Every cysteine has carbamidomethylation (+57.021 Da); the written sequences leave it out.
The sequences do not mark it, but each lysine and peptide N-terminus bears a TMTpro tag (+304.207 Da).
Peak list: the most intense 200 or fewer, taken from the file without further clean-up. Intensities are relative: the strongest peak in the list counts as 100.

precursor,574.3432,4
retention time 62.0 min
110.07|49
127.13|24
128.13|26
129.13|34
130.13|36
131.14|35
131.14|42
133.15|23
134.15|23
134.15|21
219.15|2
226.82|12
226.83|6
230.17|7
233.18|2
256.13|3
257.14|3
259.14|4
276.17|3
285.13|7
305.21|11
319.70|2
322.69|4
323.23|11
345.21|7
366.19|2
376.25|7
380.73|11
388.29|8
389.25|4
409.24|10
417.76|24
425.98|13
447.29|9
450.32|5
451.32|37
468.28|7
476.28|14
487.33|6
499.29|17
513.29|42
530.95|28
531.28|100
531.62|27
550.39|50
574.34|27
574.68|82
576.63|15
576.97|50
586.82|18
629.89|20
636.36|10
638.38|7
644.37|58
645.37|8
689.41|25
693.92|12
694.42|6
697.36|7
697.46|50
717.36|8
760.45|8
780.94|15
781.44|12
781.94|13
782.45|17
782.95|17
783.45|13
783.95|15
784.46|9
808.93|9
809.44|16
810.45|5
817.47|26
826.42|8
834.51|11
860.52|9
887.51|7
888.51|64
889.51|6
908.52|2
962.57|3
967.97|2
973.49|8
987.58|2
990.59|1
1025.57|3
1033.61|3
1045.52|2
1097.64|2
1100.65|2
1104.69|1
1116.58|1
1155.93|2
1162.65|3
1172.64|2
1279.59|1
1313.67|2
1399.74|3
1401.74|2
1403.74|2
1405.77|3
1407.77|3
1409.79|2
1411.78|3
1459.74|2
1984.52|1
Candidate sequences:
- YVAGNVQGVELRPGVK (0.90)
Modifications: only the fixed ones
Calculated mass: 2293.3403 Da
Precursor mass error: +1.5 ppm
Backbone bonds with an ion: 8 of 15
Measured neutral mass: 2293.344 Da
Order not shown by the fragments: V2-A3, G4-N5, G8-E10, L11-G14
Fragment annotation: 127.13: reporter ion, 128.13: reporter ion, 129.13: reporter ion, 130.13: reporter ion, 131.14: reporter ion, 131.14: reporter ion, 133.15: reporter ion, 134.15: reporter ion, 134.15: reporter ion, 305.21: whole tag, 451.32: y1, 468.28: b1, 487.33: y6^2+, 550.39: y2, 574.34: p^4+, 629.89: y9^2+, 638.38: b3, 693.92: y10^2+, 694.42: y10^2+ isotope, 809.44: b5, 810.45: b5 isotope, 908.52: b6

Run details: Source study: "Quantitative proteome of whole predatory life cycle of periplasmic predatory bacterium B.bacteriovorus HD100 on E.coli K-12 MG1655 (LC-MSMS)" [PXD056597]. The sample is from Bdellovibrio bacteriovorus HD100. Conditions of this sample: strain: HD100 and K-12 MG1655; material: cell pellet; genotype: wild type; medium: Ca/HEPES buffer. The protease here was trypsin. Run on Orbitrap Fusion Lumos.